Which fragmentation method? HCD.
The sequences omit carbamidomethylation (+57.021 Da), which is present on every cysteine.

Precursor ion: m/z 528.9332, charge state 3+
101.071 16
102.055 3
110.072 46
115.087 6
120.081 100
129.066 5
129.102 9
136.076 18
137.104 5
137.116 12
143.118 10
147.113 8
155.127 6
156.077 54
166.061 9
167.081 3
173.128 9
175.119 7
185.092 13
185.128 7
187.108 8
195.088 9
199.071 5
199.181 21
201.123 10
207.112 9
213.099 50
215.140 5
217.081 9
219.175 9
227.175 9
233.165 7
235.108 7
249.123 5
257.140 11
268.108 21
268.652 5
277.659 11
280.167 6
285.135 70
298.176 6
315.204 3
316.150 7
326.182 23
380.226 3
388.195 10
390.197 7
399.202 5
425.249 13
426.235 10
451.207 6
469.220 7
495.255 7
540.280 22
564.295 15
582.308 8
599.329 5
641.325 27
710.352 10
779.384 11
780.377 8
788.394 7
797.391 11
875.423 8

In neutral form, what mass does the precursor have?
1583.778 Da, found by subtracting 1.00728 from the m/z and multiplying the difference by 3.

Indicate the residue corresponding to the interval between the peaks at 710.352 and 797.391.
That is a gap of 87.039, so it matches serine (S) (residue mass 87.032).

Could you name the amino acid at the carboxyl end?
Histidine, symbol H.

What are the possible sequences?
FHPSIQSFTDVIGH - almost certain, 99%

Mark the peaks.
- immonium Q, 101.07
- immonium H, 110.07
- immonium F, 120.08
- y1, 156.08
- int PS-18, 167.08
- int SI-28, 173.13
- int PS, 185.09
- y2-18, 195.09
- int TD-18, 199.07
- int SI, 201.12
- int SF-28, 207.11
- y2, 213.10
- int TD, 217.08
- int SF, 235.11
- int FT, 249.12
- a2, 257.14
- int PSI-18, 280.17
- b2, 285.14
- int PSI, 298.18
- int TDV, 316.15
- y3, 326.18
- b7-18^2, 390.20
- b7^2, 399.20
- y4, 425.25
- int PSIQ, 426.24
- b4-18, 451.21
- b4, 469.22
- y5, 540.28
- b5-18, 564.30
- b5, 582.31
- y6, 641.33
- b6, 710.35
- b7-18, 779.38
- b7-17, 780.38
- y7, 788.39
- b7, 797.39
- y8, 875.42

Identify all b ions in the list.
b2, b4, b5, b6 and b7.

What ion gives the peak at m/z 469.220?
The peak at m/z 469.220 belongs to b4, i.e. the first 4 residues (FHPS), charge 1+.

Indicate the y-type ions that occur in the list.
y1, y2, y3, y4, y5, y6, y7 and y8.

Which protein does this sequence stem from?
Mitochondrial ubiquitin ligase activator of NFKB 1 (MUL1, Q969V5), residues 159 to 172.